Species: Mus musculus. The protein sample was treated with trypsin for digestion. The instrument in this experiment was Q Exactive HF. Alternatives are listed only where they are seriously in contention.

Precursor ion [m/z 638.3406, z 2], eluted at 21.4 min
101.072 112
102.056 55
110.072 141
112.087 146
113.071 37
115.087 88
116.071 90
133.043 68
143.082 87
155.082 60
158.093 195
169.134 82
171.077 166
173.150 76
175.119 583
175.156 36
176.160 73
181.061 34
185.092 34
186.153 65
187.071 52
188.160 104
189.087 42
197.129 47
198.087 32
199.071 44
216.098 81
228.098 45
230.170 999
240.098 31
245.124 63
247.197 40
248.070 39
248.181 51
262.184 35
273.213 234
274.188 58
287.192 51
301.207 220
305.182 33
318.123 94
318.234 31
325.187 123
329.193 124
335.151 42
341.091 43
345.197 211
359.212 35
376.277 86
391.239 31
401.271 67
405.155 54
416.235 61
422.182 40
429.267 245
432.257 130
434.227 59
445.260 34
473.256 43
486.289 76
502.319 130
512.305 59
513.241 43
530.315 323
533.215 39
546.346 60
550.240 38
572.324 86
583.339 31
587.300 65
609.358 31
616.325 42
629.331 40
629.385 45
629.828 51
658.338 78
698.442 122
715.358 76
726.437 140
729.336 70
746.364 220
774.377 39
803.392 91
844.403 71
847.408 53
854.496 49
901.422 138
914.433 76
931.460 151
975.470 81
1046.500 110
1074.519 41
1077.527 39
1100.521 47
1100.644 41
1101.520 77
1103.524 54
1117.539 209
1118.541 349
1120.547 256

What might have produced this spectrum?
(tmt)-AQTPVQSC(cam)R, 0.99

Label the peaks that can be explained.
101.072 Imm-Q | 112.087 Imm-R-NH3 | 133.043 Imm-C(cam) | 158.093 y1-NH3 | 175.119 y1 | 230.170 intact tag | 273.213 a1 | 301.207 b1 | 318.123 y2-NH3 | 325.187 int(PVQ) | 335.151 y2 | 401.271 a2 | 405.155 y3-NH3 | 422.182 y3 | 429.267 b2 | 502.319 a3 | 512.305 b3-H2O | 530.315 b3 | 533.215 y4-NH3 | 550.240 y4 | 609.358 b4-H2O | 629.331 prec-H2O++ | 629.828 prec-NH3++ | 698.442 a5 | 726.437 b5 | 729.336 y6-NH3 | 746.364 y6 | 847.408 y7 | 854.496 b6 | 975.470 y8

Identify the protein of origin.
Endoglin (Eng, Q63961), residues 202 to 210.

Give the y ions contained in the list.
y1, y2, y3, y4, y6, y7 and y8.